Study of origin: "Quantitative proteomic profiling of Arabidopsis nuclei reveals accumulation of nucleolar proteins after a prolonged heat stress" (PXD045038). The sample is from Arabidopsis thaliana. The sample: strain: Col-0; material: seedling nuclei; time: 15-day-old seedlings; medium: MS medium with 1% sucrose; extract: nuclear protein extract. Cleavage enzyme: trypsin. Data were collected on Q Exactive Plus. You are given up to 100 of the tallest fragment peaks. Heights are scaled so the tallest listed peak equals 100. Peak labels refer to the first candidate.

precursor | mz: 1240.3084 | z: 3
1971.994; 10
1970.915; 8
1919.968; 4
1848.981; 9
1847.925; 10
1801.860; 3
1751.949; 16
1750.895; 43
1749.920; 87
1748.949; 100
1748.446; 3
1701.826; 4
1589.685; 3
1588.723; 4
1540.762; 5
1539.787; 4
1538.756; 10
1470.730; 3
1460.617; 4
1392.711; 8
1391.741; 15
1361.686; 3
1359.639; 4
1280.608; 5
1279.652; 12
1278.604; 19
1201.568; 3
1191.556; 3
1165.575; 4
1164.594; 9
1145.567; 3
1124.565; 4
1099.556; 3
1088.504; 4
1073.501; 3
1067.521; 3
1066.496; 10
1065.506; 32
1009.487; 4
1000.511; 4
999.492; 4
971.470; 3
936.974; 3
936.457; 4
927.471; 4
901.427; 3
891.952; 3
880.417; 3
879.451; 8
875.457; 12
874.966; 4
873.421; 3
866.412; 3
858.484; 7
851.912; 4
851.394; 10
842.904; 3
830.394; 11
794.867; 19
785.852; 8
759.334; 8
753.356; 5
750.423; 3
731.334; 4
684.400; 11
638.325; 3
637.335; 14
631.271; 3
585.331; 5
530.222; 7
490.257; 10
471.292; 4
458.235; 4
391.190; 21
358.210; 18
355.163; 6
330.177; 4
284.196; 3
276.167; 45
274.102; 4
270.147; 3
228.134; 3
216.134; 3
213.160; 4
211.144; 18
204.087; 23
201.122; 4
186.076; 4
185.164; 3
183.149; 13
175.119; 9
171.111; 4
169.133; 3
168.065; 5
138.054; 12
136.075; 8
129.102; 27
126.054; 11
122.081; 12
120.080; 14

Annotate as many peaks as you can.
120.080 (Imm-F) | 171.111 (int VA) | 175.119 (y1) | 183.149 (int PL-CO) | 185.164 (int IV-CO) | 201.122 (int TV) | 211.144 (int PL) | 213.160 (int IV) | 216.134 (int SK) | 228.134 (int VQ) | 270.147 (int PAT) | 274.102 (b3) | 276.167 (y2) | 284.196 (int AIV) | 330.177 (int GGSK) | 355.163 (b4-H2O) | 358.210 (int PLF) | 391.190 (y3) | 490.257 (y4) | 631.271 (int PATMET) | 637.335 (y5) | 750.423 (y6) | 759.334 (b16^2) | 785.852 (b17-H2O^2) | 794.867 (b17^2) | 830.394 (b9) | 842.904 (b18-NH3^2) | 851.394 (b18^2) | 874.966 (y15^2) | 879.451 (y7) | 891.952 (b19-H2O^2) | 927.471 (b10) | 936.457 (b20^2) | 1065.506 (y9) | 1099.556 (b12) | 1164.594 (y10) | 1359.639 (b14) | 1391.741 (y12) | 1538.756 (y13) | 1588.723 (b17) | 1701.826 (b18) | 1748.949 (y15)

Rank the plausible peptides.
GDTVQGGSKPATMETGAIVAVPLFINVGEEIFVDTR
How sure: very strong

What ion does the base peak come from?
mz=1748.949; ion=y15; description=the last 15 residues (PLFINVGEEIFVDTR), charge 1+

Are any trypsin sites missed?
Missed sites: 0.